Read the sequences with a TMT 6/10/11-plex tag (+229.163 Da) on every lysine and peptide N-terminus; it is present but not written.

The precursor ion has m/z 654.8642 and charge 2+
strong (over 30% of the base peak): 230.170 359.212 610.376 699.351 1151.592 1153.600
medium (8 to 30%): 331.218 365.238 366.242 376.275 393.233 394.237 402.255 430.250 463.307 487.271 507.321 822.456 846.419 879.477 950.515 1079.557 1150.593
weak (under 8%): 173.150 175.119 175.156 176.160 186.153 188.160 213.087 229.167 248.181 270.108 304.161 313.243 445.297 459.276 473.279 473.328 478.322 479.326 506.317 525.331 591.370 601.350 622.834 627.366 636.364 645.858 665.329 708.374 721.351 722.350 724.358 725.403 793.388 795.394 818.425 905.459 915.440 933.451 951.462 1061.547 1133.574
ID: EAGPDFSK (near certain)
Monoisotopic mass: 1307.7127 Da; Precursor error: +0.9 ppm; Share of listed intensity explained: 62%; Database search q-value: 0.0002; Protein match: Apolipophorins (apolpp, Q9V496); Position in protein: 2462-2469
Matched peaks: int. PD = 213.09, tag ion = 230.17, int. GPD = 270.11, a(1) = 331.22, b(1) = 359.21, y(1) = 376.28, a(2) = 402.26, b(2) = 430.25, y(2)-H2O = 445.30, a(3) = 459.28, y(2) = 463.31, b(3) = 487.27, y(3) = 610.38, precursor-H2O 2+ = 645.86, b(5) = 699.35, y(4)-NH3 = 708.37, y(4) = 725.40, a(6) = 818.43, y(5) = 822.46, b(6) = 846.42, y(6) = 879.48, a(7) = 905.46, b(7)-H2O = 915.44, b(7) = 933.45, y(7) = 950.52

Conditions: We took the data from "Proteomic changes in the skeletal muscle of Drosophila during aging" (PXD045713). organism=Drosophila melanogaster. Conditions of this sample: run type: fraction series; strain: w1118; material: thorax (skeletal muscle), male; mixed conditions: age 1 week and 8 weeks; fraction: 9. Proteolysis: trypsin. For these measurements the instrument was Orbitrap Fusion and fragmentation was done by HCD.